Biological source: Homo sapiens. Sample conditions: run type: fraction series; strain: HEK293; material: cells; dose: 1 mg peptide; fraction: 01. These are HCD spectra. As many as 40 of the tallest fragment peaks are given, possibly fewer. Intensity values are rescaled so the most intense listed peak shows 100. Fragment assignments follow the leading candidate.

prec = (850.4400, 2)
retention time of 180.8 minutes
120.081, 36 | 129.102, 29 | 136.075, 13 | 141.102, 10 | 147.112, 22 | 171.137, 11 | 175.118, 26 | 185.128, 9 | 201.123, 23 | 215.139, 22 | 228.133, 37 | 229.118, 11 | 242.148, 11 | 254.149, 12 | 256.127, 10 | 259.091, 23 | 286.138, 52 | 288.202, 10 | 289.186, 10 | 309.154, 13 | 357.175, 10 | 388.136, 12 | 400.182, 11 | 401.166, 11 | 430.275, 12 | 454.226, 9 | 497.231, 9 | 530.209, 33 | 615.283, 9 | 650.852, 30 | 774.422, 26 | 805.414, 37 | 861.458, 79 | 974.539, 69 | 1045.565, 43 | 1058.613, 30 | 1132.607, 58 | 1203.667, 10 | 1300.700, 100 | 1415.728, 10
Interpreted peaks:
175.12: y1
288.20: y2
430.28: y4
774.42: y7
861.46: y8
974.54: y9
1045.57: y10
1132.61: y11
1300.70: y13
650.85: y13 2+
1415.73: y14
228.13: b2
400.18: b4
497.23: b5
185.13: AL internal
201.12: LS internal
242.15: VAA internal
256.13: PAS internal
286.14: LGD internal
Candidate: [+43.0058]-ALGDPASALSNMVAALR (confidence 99%)
Modified residues: carbamylation on the N-terminus
Chemical formula: C71H122N22O24S
Calculated monoisotopic mass: 1698.8723 Da
Precursor mass error: -4.0 ppm
Explained intensity: 63%
Bond coverage: 12 of 16
Protein: Fatty acid synthase (FASN, P49327)
Residues: 1321-1337
Taxon: Homo sapiens
Neutral mass: 1698.865 Da